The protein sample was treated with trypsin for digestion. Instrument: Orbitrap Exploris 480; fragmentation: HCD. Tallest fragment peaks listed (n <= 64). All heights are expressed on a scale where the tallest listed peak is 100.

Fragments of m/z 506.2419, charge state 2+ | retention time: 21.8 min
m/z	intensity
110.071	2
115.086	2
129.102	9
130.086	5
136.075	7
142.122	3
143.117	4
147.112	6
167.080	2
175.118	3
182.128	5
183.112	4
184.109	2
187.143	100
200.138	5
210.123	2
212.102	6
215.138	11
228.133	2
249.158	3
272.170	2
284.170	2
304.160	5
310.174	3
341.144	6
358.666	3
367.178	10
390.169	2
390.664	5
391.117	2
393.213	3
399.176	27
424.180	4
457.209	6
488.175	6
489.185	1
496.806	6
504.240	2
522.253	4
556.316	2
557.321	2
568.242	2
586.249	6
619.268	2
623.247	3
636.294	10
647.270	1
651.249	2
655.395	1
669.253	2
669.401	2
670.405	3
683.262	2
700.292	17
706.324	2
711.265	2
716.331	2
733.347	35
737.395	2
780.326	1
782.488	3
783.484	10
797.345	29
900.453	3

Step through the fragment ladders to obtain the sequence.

The precursor is at m/z 506.2419, its charge is 2+, and its neutral mass is 1010.469 Da.

y series, read from the C-terminus, starting from water plus a proton (19.018):
y1 147.112: +128.094 = K
y2 310.174: +163.062 = Y
y3 457.209: +147.035 = M(+15.99)
y4 586.249: +129.040 = E
y5 700.292: +114.043 = N
y6 797.345: +97.053 = P
Whole peptide (MH+) minus the last y ion: 214.13 = possibly L/I + T

Combined: <214.13>PNEM[Oxidation]YK. These steps give only the mass of each gap.

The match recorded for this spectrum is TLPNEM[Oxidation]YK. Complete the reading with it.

- TL: calculated 214.132, observed 214.13
Total: 1010.474 Da calculated, 1010.469 Da from the precursor.

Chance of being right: 99%
Annotation: y1 (147.11), y2 (310.17), y3 (457.21), y4 (586.25), y5 (700.29), y6 (797.35), y6 2+ (399.18), b2 (215.14), y1-H2O (129.10), y1-NH3 (130.09), y3-CH4SO (393.21), y4-CH4SO (522.25), y4-H2O (568.24), y5-CH4SO (636.29), y5-NH3 (683.26), y6-CH4SO (733.35), y6-NH3 (780.33), y6-CH4SO 2+ (367.18), y6-H2O 2+ (390.17), y6-NH3 2+ (390.66), a2 (187.14), internal PN-CO (184.11), internal PN (212.10), internal PNE (341.14), internal PNEM[Oxidation] (488.18), Y immonium (136.08)